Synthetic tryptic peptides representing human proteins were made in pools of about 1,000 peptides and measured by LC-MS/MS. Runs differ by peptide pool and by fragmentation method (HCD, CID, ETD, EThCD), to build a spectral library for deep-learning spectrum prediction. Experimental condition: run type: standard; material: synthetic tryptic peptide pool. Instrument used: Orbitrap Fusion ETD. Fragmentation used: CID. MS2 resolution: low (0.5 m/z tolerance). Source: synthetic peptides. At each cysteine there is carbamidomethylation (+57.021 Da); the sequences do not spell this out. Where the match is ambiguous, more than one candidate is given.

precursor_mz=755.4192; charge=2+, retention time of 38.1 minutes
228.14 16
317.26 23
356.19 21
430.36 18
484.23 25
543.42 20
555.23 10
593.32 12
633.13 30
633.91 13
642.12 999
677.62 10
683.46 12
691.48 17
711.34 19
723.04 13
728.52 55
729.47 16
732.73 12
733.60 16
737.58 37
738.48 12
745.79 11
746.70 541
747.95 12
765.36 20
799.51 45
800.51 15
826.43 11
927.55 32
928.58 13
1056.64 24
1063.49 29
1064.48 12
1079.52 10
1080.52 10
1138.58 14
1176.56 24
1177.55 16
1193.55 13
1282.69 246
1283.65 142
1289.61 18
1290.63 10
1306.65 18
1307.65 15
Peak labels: y3 at 317.26; y5 at 543.42; y12²⁺ at 642.12; y7 at 728.52; y7 iso1 at 729.47; precursor-H2O²⁺ at 746.70; y8 at 799.51; y8 iso1 at 800.51; y9 at 927.55; y9 iso1 at 928.58; y10 at 1056.64; b10-NH3 at 1063.49; b10-NH3 iso1 at 1064.48; b10 at 1080.52; b11-NH3 at 1176.56; b11-NH3 iso1 at 1177.55; y12 at 1282.69; y12 iso1 at 1283.65
Peptide call: QVPEEQAGQLLLGK
Probability: 99%
PTMs: none
Precursor error: +2.6 ppm
Matched intensity: 84%
Order not fixed by the main ion series: Q1-V2, P3-E4, G8-Q9, L12-K14